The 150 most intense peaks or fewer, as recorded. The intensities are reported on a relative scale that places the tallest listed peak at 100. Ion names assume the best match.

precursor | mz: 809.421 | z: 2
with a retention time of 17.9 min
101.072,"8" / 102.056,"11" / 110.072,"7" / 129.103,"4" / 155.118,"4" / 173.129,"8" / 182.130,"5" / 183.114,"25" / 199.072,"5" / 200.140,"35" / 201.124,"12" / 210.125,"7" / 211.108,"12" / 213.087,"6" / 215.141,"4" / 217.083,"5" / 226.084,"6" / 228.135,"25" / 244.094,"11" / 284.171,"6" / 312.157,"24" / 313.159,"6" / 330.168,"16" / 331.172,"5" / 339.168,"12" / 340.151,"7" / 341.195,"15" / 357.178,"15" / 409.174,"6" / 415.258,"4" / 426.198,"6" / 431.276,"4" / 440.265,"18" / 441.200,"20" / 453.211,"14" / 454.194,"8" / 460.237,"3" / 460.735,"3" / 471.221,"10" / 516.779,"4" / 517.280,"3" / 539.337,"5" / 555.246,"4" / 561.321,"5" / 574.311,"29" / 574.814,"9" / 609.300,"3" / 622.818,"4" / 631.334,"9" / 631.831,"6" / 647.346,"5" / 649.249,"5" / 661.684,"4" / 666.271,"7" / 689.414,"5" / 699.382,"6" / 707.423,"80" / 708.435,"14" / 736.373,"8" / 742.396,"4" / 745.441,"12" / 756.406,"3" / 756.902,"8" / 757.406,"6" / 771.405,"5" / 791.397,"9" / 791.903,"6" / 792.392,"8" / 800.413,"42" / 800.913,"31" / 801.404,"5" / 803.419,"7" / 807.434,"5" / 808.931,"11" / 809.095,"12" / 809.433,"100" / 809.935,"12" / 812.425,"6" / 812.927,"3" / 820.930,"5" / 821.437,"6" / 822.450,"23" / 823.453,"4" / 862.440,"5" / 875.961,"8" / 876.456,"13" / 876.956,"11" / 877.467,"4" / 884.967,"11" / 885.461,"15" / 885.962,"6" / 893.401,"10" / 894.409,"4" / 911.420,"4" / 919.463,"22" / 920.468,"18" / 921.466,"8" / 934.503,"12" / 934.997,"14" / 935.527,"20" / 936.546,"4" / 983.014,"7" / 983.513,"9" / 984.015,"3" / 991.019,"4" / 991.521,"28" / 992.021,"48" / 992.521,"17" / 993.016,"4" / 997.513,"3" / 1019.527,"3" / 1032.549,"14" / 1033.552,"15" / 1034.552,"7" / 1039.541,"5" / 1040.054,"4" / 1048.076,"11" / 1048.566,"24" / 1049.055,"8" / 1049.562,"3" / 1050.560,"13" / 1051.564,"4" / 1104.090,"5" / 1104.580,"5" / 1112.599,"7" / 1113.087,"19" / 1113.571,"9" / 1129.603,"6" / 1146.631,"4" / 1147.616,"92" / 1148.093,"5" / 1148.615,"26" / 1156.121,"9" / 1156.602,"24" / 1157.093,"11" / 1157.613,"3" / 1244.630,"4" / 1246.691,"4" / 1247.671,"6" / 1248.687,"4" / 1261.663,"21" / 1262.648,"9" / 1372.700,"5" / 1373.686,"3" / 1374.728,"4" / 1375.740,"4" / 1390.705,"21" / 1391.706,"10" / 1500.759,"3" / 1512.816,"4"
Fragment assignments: 101.072 -> a1 | 102.056 -> imm E | 110.072 -> imm H | 129.103 -> y1-H2O | 200.140 -> a2 | 210.125 -> b2-H2O | 211.108 -> b2-NH3 | 213.087 -> PD internal | 226.084 -> EN-H2O internal | 228.135 -> b2 | 244.094 -> EN internal | 284.171 -> y2 | 339.168 -> b3-H2O | 340.151 -> b3-NH3 | 341.195 -> y3 | 357.178 -> b3 | 440.265 -> y4 | 441.200 -> PDLD internal | 453.211 -> b4-H2O | 454.194 -> b4-NH3 | 471.221 -> b4 | 516.779 -> y10-H2O^2+ | 517.280 -> y10-H2O^2+ isotope | 539.337 -> y5 | 561.321 -> PAVVGH internal | 574.311 -> y11^2+ | 574.814 -> y11^2+ isotope | 622.818 -> y12-NH3^2+ | 631.334 -> y12^2+ | 631.831 -> y12^2+ isotope | 666.271 -> b6-NH3 | 707.423 -> y7 | 736.373 -> b14^2+ | 800.413 -> prec-H2O^2+ | 800.913 -> prec-H2O^2+ isotope | 822.450 -> y8 | 823.453 -> y8 isotope | 893.401 -> b8-H2O | 894.409 -> b8-H2O isotope | 911.420 -> b8 | 935.527 -> y9 | 1032.549 -> y10-H2O | 1033.552 -> y10-H2O isotope | 1034.552 -> y10-H2O 2nd isotope | 1050.560 -> y10 | 1051.564 -> y10 isotope | 1129.603 -> y11-H2O | 1147.616 -> y11 | 1148.615 -> y11 isotope | 1244.630 -> y12-NH3 | 1261.663 -> y12 | 1372.700 -> y13-H2O | 1373.686 -> y13-NH3 | 1390.705 -> y13 | 1391.706 -> y13 isotope
Interpretation: QVENPDLDPAVVGHK
P(correct): 0.99
Elemental formula: C70H112N20O24
Calculated mass: 1616.8158 Da
Share of listed intensity explained: 47%
Bonds covered: 12 of 14
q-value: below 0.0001
Protein: Small ribosomal subunit protein uS3 (rps3, Q6LXE7)
Location: 83-97
Taxon: Methanococcus maripaludis
Observed mass: 1616.827 Da
Likely also present: LSEINVQQHQTILGSQSERQK [z=3] - 201.124 -> b2 | 330.168 -> b3 | 431.276 -> y3 | 647.346 -> y5 | 862.440 -> y7 | 919.463 -> y8

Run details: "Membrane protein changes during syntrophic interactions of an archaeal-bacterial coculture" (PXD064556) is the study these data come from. Species listed for the study: Nitratidesulfovibrio vulgaris str. Hildenborough and Methanococcus maripaludis S2. The study examines how membrane proteins change when the methanogenic archaeon Methanococcus maripaludis grows in syntrophic coculture with the bacterium Desulfovibrio vulgaris. Monocultures of each partner and cocultures were grown anaerobically in CCMA medium to stationary phase, in 5 biological replicates each, and analysed by label-free proteomics. The sample: material: whole cells; medium: CCMA medium, anaerobic, 37 °C; time: stationary phase. Proteins were proteolysed with trypsin. Fragmentation: HCD; instrument: Orbitrap Exploris 480.